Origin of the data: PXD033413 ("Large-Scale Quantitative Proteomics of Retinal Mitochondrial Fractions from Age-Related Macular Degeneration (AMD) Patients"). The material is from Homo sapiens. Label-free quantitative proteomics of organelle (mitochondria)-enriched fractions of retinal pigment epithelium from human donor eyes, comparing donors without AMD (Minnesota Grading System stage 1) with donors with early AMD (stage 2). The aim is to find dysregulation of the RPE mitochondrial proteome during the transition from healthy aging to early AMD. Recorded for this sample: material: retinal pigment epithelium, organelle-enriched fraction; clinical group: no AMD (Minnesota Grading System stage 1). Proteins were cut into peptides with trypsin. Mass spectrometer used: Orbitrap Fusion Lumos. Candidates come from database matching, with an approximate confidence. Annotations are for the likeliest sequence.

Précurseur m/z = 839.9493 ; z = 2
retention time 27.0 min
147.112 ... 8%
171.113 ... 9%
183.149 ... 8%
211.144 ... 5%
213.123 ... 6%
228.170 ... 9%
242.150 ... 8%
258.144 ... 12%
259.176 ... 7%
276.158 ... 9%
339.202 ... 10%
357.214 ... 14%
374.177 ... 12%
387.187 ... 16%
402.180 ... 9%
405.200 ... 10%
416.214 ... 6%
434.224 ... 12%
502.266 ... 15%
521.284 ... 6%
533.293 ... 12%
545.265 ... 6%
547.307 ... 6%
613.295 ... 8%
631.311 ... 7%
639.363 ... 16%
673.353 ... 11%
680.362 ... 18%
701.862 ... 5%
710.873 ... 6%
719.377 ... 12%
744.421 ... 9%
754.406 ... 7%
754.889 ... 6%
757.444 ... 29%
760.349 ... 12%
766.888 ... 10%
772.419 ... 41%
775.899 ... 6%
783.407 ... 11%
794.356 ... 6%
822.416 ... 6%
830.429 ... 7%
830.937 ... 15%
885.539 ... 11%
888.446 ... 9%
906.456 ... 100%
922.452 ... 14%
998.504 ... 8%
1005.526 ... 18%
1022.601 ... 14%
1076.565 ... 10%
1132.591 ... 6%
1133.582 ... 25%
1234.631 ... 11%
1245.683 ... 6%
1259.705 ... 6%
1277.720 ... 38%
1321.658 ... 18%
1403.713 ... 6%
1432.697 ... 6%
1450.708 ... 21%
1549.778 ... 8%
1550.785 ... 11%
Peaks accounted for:
m/z 147.112: y1 +K
m/z 276.158: y2 +E
m/z 434.224: y4 +GT
m/z 547.307: y5 +L
m/z 757.444: y7 +PL
m/z 885.539: y8 +K
m/z 1022.601: y9 +H
m/z 1277.720: y12 +PSA
m/z 639.363: y12 2+
m/z 719.377: y13 2+ +C[Carbamidomethyl]
m/z 783.407: y15 2+ +GA
m/z 171.113: b2 +IG
m/z 242.150: b3 +A
m/z 402.180: b4 +C[Carbamidomethyl]
m/z 794.356: b8
m/z 922.452: b9 +K
m/z 1132.591: b11 +PL
m/z 1245.683: b12 +L
m/z 258.144: y2-H2O
m/z 416.214: y4-H2O
m/z 1259.705: y12-H2O
m/z 830.937: prec-H2O 2+
m/z 521.284: int. PSAHK
Likeliest peptide: IGAC[Carbamidomethyl]PSAHKPLLGTEK
Est. probability: 99%
Formula: C73H123N21O22S; Precursor error: -1.9 ppm; Backbone bonds with an ion: 11 of 15; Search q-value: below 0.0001; Protein: Prosaposin (PSAP, P07602); Protein's organism: Homo sapiens; Observed mass: 1677.884 Da